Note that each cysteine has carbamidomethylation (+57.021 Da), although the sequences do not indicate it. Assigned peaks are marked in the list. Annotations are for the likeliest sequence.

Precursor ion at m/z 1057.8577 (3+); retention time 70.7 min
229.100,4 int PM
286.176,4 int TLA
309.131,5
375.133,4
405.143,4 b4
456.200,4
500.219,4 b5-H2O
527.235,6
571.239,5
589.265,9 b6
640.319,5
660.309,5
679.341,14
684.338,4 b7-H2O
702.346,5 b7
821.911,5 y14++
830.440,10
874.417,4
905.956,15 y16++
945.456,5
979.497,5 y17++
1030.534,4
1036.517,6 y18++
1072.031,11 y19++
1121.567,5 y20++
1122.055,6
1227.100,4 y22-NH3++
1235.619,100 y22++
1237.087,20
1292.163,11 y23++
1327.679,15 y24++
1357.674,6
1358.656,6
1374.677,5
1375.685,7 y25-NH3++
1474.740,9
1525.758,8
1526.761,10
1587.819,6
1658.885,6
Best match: GMDTLALPMVANFPAPPTEEASTAIWRER - probable
Mods: none | Formula: C140H219N37O43S2 | Calculated monoisotopic mass: 3170.5529 Da | Share of listed intensity explained: 59% | Cleavages seen: 10 of 28 | Taxon: Caulobacter vibrioides | Order taken from the database: G1-T4, P8-M9, P14-A15, P16-R29
Likely also present: GHNFAIVDEVDSILIDEAR/2 at m/z 1057.03, with 309.131 (b3), 456.200 (b4), 527.235 (b5), 640.319 (b6), 1374.677 (y12)

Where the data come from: Sampled organism(s): Caulobacter vibrioides. Experimental condition: strain: NA1000 derivative; material: cells; extract: anti-FLAG co-immunoprecipitation after formaldehyde crosslinking. The proteins were cleaved with trypsin. Spectra were acquired by HCD fragmentation; the instrument was Q Exactive Plus.